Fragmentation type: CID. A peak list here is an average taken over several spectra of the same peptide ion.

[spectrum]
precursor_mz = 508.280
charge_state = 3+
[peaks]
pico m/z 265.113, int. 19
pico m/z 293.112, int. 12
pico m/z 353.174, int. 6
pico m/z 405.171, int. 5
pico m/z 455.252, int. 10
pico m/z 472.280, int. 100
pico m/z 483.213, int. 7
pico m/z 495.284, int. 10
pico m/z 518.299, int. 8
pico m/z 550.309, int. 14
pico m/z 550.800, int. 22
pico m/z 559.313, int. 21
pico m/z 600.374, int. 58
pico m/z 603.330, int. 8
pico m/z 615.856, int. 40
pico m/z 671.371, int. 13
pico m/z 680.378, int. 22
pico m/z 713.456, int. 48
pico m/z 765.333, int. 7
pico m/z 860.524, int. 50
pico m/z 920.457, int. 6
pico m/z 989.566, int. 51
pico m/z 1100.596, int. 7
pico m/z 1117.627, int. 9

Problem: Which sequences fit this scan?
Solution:
  YELQEFLKPSLR - 99%

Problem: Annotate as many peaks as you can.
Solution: 265.113 -> a2, 293.112 -> b2, 405.171 -> int. QEF, 455.252 -> y4-17, 472.280 -> y4, 495.284 -> y8^2, 550.309 -> y9-18^2, 550.800 -> y9-17^2, 559.313 -> y9^2, 600.374 -> y5, 615.856 -> y10^2, 671.371 -> y11-18^2, 680.378 -> y11^2, 713.456 -> y6, 860.524 -> y7, 989.566 -> y8, 1100.596 -> y9-17, 1117.627 -> y9